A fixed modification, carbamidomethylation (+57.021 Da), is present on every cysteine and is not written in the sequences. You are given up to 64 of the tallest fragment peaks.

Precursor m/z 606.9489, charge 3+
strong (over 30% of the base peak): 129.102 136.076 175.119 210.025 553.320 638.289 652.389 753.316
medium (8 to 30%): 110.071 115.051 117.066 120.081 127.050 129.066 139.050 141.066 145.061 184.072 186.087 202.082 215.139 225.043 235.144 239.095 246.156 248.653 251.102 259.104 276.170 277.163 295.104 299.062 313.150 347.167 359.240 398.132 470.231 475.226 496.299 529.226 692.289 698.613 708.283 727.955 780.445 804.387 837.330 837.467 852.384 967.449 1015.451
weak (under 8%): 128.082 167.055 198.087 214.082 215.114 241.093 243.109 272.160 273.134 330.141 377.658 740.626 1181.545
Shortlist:
1. FKPAGSSEYVDYQGDR (prob. 0.99)
Molecular formula: C80H115N21O28
Theoretical neutral mass: 1817.8220 Da
Error: +1.6 ppm
Intensity explained: 38%
Source protein: Protein disulfide-isomerase (A0A0F7SSP2)
Position in protein: 441-456
Organism: Phaffia rhodozyma
Measured neutral mass: 1817.825 Da
Order not fixed by the main ion series: F1-K2, P3-E8, G14-D15
What each peak is: y1 (175.119), y3 (347.167), y4 (475.226), y5 (638.289), y6 (753.316), y7 (852.384), y8 (1015.451), b2 (276.170), b8 (804.387), b9 (967.449), b11 (1181.545), y3-NH3 (330.141), PAGS internal (313.150), PAGSSE internal (529.226), immonium F (120.081), immonium Y (136.076)

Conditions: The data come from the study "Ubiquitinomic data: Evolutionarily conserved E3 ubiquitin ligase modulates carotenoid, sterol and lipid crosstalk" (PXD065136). The sample comes from Phaffia rhodozyma. The proteins were cleaved with trypsin. MS/MS on Q Exactive HF-X, fragmentation by HCD.